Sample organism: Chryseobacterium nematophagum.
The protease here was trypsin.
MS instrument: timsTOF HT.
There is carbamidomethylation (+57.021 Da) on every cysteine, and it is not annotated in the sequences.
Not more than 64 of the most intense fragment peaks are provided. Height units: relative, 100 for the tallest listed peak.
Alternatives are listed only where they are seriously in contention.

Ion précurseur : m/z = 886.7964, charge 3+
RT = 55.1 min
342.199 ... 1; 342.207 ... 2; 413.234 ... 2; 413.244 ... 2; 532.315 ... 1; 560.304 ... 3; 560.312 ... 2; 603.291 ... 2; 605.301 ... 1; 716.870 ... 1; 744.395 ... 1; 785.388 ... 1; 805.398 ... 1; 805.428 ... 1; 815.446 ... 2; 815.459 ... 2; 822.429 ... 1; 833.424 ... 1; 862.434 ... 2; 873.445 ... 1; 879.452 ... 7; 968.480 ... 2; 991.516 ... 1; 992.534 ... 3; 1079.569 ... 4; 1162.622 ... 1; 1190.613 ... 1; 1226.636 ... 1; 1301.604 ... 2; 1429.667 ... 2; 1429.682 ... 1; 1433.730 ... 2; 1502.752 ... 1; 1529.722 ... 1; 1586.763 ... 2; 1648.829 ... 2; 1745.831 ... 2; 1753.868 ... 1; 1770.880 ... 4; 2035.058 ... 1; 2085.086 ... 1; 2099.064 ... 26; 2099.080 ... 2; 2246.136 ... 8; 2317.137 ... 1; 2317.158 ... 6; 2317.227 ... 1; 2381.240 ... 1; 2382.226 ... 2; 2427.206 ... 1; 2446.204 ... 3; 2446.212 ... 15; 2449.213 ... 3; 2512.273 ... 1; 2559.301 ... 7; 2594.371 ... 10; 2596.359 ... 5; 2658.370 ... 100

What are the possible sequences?
1. VIEAFPEKELFEFSIGGM(ox)RPFAK - 0.99

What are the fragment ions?
b3 = 342.199 | b4 = 413.244 | a5 = 532.315 | b5 = 560.304 | b12^2+ = 716.870 | internal-PEKELF = 744.395 | y7-NH3 = 805.398 | y7 = 822.429 | y8-NH3 = 862.434 | y8 = 879.452 | y9 = 992.534 | y10 = 1079.569 | y11 = 1226.636 | y13 = 1502.752 | b14-H2O = 1648.829 | y18-CH4SO = 2035.058 | y18 = 2099.064 | y19 = 2246.136 | y20 = 2317.158 | y21-CH4SO = 2382.226 | y21 = 2446.212 | b22 = 2512.273 | y22 = 2559.301 | precursor = 2658.370